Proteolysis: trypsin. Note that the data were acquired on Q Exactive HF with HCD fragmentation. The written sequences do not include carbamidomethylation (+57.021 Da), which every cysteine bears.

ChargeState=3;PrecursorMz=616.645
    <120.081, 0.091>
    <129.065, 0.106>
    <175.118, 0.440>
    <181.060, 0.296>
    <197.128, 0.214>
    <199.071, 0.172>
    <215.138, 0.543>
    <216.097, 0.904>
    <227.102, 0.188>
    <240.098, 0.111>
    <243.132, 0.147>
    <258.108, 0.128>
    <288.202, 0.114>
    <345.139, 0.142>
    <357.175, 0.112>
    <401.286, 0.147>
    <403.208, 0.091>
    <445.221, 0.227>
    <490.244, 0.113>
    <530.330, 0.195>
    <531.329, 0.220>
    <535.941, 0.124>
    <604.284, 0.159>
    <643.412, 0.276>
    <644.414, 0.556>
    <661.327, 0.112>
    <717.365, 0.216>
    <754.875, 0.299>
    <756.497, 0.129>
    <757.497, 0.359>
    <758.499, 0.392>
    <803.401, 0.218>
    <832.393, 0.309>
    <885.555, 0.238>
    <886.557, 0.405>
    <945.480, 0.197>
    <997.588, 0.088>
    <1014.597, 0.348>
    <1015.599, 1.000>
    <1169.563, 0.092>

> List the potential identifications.
ELPPELSHLDLNSPMR (high)

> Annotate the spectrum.
215.138 → a2
175.118 → y1
832.393 → y7
754.875 → y13++
803.401 → y14++
717.365 → y6
945.480 → y8
604.284 → y5
243.132 → b2
535.941 → y14+++
490.244 → y4
661.327 → internal PPELSH
1169.563 → y10
403.208 → y3